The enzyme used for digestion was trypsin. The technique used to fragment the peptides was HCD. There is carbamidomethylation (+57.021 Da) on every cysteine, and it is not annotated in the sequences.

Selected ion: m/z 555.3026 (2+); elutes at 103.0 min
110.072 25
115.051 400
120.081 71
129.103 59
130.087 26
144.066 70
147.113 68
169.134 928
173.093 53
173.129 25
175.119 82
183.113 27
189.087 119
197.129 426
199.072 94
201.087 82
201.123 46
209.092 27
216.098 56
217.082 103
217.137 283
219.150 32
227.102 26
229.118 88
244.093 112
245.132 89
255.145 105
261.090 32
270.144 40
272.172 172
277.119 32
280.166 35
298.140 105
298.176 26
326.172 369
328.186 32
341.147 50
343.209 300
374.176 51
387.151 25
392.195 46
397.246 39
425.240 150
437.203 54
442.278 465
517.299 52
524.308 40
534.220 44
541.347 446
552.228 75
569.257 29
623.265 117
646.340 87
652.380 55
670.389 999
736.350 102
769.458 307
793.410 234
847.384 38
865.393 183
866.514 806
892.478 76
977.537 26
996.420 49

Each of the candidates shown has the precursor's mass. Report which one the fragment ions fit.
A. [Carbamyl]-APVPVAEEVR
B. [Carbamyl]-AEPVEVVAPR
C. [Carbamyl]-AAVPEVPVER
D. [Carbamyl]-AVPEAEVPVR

Final answer: B, [Carbamyl]-AEPVEVVAPR.

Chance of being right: 99%
What each peak is:
y1 +R: 175.12
y2 +P: 272.17
y3 +A: 343.21
y4 +V: 442.28
y5 +V: 541.35
y6 +E: 670.39
y7 +V: 769.46
y8 +P: 866.51
b1 +[Carbamyl]-A: 115.05
b2 +E: 244.09
b3 +P: 341.15
b5 +VE: 569.26
y2-NH3: 255.15
y6-H2O: 652.38
y9-H2O: 977.54
a2: 216.10
int. PV-CO: 169.13
int. PV: 197.13
int. VE-CO: 201.12
int. EP-H2O: 209.09
int. EP: 227.10
int. VE: 229.12
int. EPV: 326.17
int. VEV: 328.19
int. PVEV: 425.24
int. PVEVV: 524.31